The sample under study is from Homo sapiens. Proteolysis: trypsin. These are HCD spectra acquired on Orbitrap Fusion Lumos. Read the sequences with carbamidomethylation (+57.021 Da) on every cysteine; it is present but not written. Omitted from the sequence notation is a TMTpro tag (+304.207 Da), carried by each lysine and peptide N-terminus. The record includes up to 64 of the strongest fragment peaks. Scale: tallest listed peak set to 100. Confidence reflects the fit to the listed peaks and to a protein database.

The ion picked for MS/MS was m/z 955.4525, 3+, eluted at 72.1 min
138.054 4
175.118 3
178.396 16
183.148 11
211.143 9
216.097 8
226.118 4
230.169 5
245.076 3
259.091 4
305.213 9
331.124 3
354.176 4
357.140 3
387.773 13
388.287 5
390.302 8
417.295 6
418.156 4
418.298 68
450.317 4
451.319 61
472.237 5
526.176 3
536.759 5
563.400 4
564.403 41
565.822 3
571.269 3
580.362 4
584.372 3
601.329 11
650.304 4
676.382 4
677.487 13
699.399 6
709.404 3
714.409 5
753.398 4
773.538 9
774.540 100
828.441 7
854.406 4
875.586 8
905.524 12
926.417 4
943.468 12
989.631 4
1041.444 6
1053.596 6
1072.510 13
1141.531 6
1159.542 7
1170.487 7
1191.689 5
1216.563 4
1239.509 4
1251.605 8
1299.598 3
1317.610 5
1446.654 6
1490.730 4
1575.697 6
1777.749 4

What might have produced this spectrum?
LPS[+79.9663]DEDESGTEESDNTPLLK, 0.90

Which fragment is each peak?
y1+	451.319
y2+	564.403
y3+	677.487
y4+	774.540
y4++	387.773
y5+	875.586
y6+	989.631
y8+	1191.689
b1+	418.298
b5+	926.417
b6+	1041.444
b7+	1170.487
b3-H3PO4+	584.372
b4-H3PO4+	699.399
b5-H3PO4+	828.441
b6-H3PO4+	943.468
b7-H3PO4+	1072.510
b8-H3PO4+	1159.542
b8-H2O+	1239.509
b9-H3PO4+	1216.563
b10-H3PO4+	1317.610
b11-H3PO4+	1446.654
b12-H3PO4+	1575.697
b14-H3PO4+	1777.749
a1+	390.302
int. PL-CO	183.148
int. PL	211.143
int. NT	216.097
int. DE	245.076
int. EE	259.091
int. DNT	331.124
int. SDNT	418.156
tag ion	305.213